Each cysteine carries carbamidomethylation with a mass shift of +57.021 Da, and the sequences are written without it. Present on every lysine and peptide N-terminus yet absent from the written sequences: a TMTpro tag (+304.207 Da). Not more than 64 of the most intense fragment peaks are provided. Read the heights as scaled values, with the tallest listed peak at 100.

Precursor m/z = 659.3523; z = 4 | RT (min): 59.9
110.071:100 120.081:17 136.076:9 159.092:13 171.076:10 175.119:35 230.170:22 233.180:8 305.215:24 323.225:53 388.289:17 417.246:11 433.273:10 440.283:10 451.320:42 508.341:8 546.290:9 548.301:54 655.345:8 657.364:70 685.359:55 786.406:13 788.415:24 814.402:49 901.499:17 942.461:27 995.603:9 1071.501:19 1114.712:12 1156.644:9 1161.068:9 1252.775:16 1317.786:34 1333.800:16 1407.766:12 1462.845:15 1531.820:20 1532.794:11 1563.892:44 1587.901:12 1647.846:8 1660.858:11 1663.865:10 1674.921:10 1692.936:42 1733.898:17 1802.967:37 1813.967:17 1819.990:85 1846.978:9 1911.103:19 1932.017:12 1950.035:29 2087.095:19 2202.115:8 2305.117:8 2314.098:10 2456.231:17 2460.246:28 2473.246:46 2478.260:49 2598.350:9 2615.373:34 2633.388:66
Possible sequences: {"QDHEQETEKLELEIER": "99%"}
Modified residues: only the fixed ones; Theoretical neutral mass: 2633.3794 Da; Precursor mass error: +0.3 ppm; Bond coverage: 13 of 15; Protein: Afadin- and alpha-actinin-binding protein (Ssx2ip, Q8CGZ2); Location: 378-393; Measured neutral mass: 2633.380 Da; Residues whose order the peaks leave open: E11-L12, I14-E15
Peak annotations: 175.119 y1+, 417.246 y3+, 546.290 y4+, 788.415 y6+, 901.499 y7+, 1333.800 y8+, 1462.845 y9+, 1563.892 y10+, 1692.936 y11+, 1950.035 y13+, 2087.095 y14+, 2202.115 y15+, 433.273 b1+, 548.301 b2+, 685.359 b3+, 814.402 b4+, 942.461 b5+, 1071.501 b6+, 1733.898 b9+, 1846.978 b10+, 1674.921 y11-H2O+, 1932.017 y13-H2O+, 657.364 a3+, 786.406 a4+, 110.071 imm(H), 305.215 cleaved tag

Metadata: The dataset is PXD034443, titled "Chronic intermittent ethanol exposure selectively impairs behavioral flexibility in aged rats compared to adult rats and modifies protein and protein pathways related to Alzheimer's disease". The sample is from Rattus norvegicus. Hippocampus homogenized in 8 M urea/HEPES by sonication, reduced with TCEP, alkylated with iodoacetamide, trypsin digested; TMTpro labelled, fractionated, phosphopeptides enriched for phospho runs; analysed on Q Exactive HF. The sample was digested using trypsin. Data were collected on Q Exactive HF.